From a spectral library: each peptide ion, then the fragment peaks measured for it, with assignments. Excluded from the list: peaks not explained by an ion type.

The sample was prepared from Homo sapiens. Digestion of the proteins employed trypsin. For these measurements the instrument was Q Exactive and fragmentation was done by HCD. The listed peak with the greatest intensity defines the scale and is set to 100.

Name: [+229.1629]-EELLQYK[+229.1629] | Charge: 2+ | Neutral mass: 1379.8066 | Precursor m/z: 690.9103
136.076 11 (immonium Y)
230.170 100 (whole tag)
331.217 14 (a1)
359.212 15 (b1)
376.275 41 (y1)
460.260 11 (a2)
488.255 36 (b2)
539.339 20 (y2)
573.343 7 (a3)
601.338 34 (b3)
667.395 19 (y3)
714.424 21 (b4)
780.478 13 (y4)
842.481 22 (b5)
893.564 8 (y5)
1005.542 7 (b6)
END
Confidence: confident

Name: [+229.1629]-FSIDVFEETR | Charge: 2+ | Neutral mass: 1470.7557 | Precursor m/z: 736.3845
120.081 26 (immonium F)
158.092 15 (y1-NH3)
175.119 35 (y1)
230.170 100 (whole tag)
259.140 11 (y2-NH3)
276.167 53 (y2)
277.118 8 (int(FE))
316.150 7 (int(SID))
349.244 14 (a1)
377.239 17 (b1)
405.209 15 (y3)
436.276 5 (a2)
464.271 21 (b2)
549.361 6 (a3)
577.356 9 (b3)
681.319 6 (y5)
692.383 73 (b4)
780.389 47 (y6)
791.451 35 (b5)
895.415 8 (y7)
938.519 15 (b6)
1067.561 13 (b7)
1095.531 18 (y9)
1196.607 8 (b8)
END
Confidence: confident

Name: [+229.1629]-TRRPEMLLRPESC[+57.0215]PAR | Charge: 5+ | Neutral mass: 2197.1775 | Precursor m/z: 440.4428
133.043 20 (immonium C(cam))
158.092 21 (y1-NH3)
175.119 98 (y1)
230.170 58 (whole tag)
246.156 24 (y2)
290.510 36 (b5+++)
326.182 21 (y3-NH3)
331.214 10 (b1)
343.209 100 (y3)
426.747 37 (b5-NH3++)
536.977 23 (b11+++)
557.325 22 (b7++)
565.987 35 (b12+++)
566.324 39 (b12+++ 13C)
590.273 22 (y5)
665.342 12 (y11++)
683.403 29 (b9-NH3++)
END
Confidence: confident

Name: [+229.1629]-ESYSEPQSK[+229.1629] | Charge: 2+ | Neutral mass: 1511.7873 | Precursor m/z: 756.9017
230.170 95 (whole tag)
331.216 13 (a1)
359.212 33 (b1)
376.275 17 (y1)
446.243 14 (b2)
463.309 12 (y2)
688.418 100 (y4)
696.344 11 (b4)
747.898 11 (prec-H2O++)
797.388 20 (a5)
825.384 71 (b5)
904.491 14 (y6)
1050.499 15 (b7)
END
Confidence: confident